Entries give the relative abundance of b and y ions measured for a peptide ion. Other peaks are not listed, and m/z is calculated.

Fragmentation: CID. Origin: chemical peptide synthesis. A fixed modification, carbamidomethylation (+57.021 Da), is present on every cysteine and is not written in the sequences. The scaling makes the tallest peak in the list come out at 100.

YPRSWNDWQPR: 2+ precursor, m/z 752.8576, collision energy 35
272.172 3 y2
400.230 3 y3
417.224 2 b3
460.206 1 b7 2+
586.310 100 y4
617.275 2 b9 2+
622.800 8 y9 2+
671.326 4 y10 2+
701.337 2 y5
804.379 2 b6
815.379 2 y6
919.406 83 b7
1001.459 4 y7
1088.491 8 y8
1105.485 3 b8
1233.544 8 b9

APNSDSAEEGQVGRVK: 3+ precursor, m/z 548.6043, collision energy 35
372.230 4 y7 2+
436.751 6 y8 2+
459.304 7 y4
485.199 3 b5
501.272 3 y9 2+
536.791 13 y10 2+
558.372 4 y5
580.307 9 y11 2+
637.820 10 y12 2+
681.336 21 y13 2+
686.431 4 y6
738.358 100 y14 2+
743.452 4 y7
749.350 3 b15 2+
772.311 3 b8
786.884 6 y15 2+
901.353 1 b9

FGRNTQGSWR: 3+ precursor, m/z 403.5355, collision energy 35
175.119 3 y1
205.097 2 b2
224.619 2 y3 2+
253.130 2 y4 2+
288.648 9 b5 2+
317.159 3 y5 2+
352.677 29 b6 2+
361.198 10 y2
367.683 7 y6 2+
381.188 6 b7 2+
448.230 11 y3
475.241 7 b4
502.755 4 y8 2+
505.252 100 y4
531.265 19 y9 2+
576.289 6 b5
633.310 5 y5
704.347 2 b6

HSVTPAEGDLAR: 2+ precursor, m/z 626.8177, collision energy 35
225.098 29 b2
324.167 12 b3
359.240 25 y3
425.214 21 b4
531.289 12 y5
722.347 4 b7
828.421 100 y8
894.395 21 b9
929.469 71 y9
1028.537 75 y10
1115.569 42 y11

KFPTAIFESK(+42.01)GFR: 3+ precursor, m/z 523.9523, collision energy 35
175.119 9 y1
275.161 3 y4 2+
276.171 4 b2
318.677 13 y5 2+
322.187 23 y2
329.700 6 b6 2+
379.209 98 y3
383.198 14 y6 2+
403.234 24 b7 2+
456.732 55 y7 2+
467.755 50 b8 2+
474.271 3 b4
511.271 28 b9 2+
513.274 4 y8 2+
545.308 18 b5
549.314 20 y4
596.324 100 b10 2+
599.317 1 y10 2+
624.835 27 b11 2+
636.346 47 y5
647.843 7 y11 2+
658.392 56 b6
698.369 45 b12 2+
721.377 6 y12 2+
765.389 29 y6
805.461 14 b7
912.457 12 y7
934.503 7 b8

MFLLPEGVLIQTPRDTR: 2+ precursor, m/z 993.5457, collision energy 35
276.167 4 y2
391.194 2 y3
392.200 10 b3
505.284 4 b4
550.315 6 y9 2+
599.849 4 y10 2+
602.337 2 b5
628.359 18 y11 2+
644.347 8 y5
731.380 4 b6
741.407 16 y13 2+
745.395 6 y6
788.401 6 b7
797.949 8 y14 2+
798.453 8 b14 2+
854.491 10 y15 2+
855.966 12 b15 2+
873.454 10 y7
887.470 14 b8
906.490 4 b16 2+
928.025 10 y16 2+
986.538 4 y8
1000.554 2 b9
1099.622 8 y9
1113.638 6 b10
1198.690 8 y10
1241.696 10 b11
1255.712 12 y11
1342.744 4 b12
1384.754 4 y12
1439.797 2 b13
1481.807 14 y13
1595.898 6 b14
1710.925 100 b15
1811.972 6 b16

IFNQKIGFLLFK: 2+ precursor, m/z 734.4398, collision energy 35
261.160 6 b2
294.181 17 y2
407.265 15 y3
503.261 1 b4
520.349 18 y4
531.311 1 b9 2+
547.342 2 y9 2+
587.853 2 b10 2+
604.364 37 y10 2+
631.356 34 b5
661.387 2 b11 2+
667.418 21 y5
677.898 67 y11 2+
724.439 100 y6
744.440 26 b6
801.462 10 b7
837.523 63 y7
948.530 12 b8
965.618 1 y8
1061.614 18 b9
1174.698 22 b10
1207.720 14 y10
1321.767 15 b11

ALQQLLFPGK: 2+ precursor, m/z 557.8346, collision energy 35
185.128 2 b2
204.134 3 y2
301.187 62 y3
313.187 4 b3
401.745 1 y7 2+
441.246 5 b4
448.255 100 y4
465.774 24 y8 2+
522.316 4 y9 2+
561.340 2 y5
667.414 74 b6
674.424 7 y6
802.482 13 y7
814.482 52 b7
911.535 2 b8
930.541 7 y8
968.556 2 b9

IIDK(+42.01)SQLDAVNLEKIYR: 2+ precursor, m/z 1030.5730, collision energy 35
338.182 16 y2
342.202 3 b3
451.266 22 y3
512.308 10 b4
513.777 7 b9 2+
517.803 1 y8 2+
553.322 3 y9 2+
563.311 3 b10 2+
579.361 37 y4
599.340 10 b5
610.835 3 y10 2+
667.377 2 y11 2+
708.404 30 y5
727.398 22 b6
731.407 4 y12 2+
741.396 3 b13 2+
774.923 8 y13 2+
805.443 6 b14 2+
821.488 17 y6
840.483 15 b7
859.975 24 y14 2+
861.985 19 b15 2+
917.489 87 y15 2+
935.531 84 y7
943.517 3 b16 2+
955.509 28 b8
974.031 4 y16 2+
1034.599 3 y8
1105.636 100 y9
1125.615 12 b10
1220.663 63 y10
1239.658 4 b11
1333.747 29 y11
1352.742 5 b12
1461.806 13 y12
1481.785 3 b13
1548.838 14 y13
1609.880 2 b14
1722.964 4 b15
1833.970 2 y15
1886.027 1 b16

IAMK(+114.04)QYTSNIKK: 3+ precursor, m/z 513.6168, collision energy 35
185.128 7 b2
275.208 2 y2
295.187 1 y5 2+
345.711 3 y6 2+
388.292 1 y3
425.218 3 b6 2+
427.243 4 y7 2+
475.742 21 b7 2+
491.272 7 y8 2+
502.335 16 y4
558.307 4 b4
576.279 1 b9 2+
589.367 10 y5
612.341 17 y9 2+
632.821 2 b10 2+
677.861 100 y10 2+
686.365 4 b5
690.414 9 y6
696.869 1 b11 2+
713.380 46 y11 2+
849.429 1 b6
853.478 4 y7
1264.635 1 b10

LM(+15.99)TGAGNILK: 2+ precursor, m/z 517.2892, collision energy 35
260.197 6 y2
261.127 35 b2
362.174 9 b3
373.281 2 y3
419.196 2 b4
460.747 12 y9 2+
487.324 3 y4
490.233 8 b5
544.345 11 y5
615.382 5 y6
672.404 21 y7
773.452 100 y8
774.381 32 b8
887.466 5 b9
920.487 2 y9

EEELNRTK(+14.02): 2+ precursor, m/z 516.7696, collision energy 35
161.128 11 y1
259.092 7 b2
262.176 10 y2
266.664 4 y4 2+
323.206 21 y5 2+
386.185 26 b6 2+
388.135 100 b3
418.277 11 y3
452.248 87 y7 2+
501.219 50 b4
532.320 20 y4
615.262 5 b5
645.404 32 y5
771.363 12 b6
774.447 20 y6
872.411 23 b7
903.489 4 y7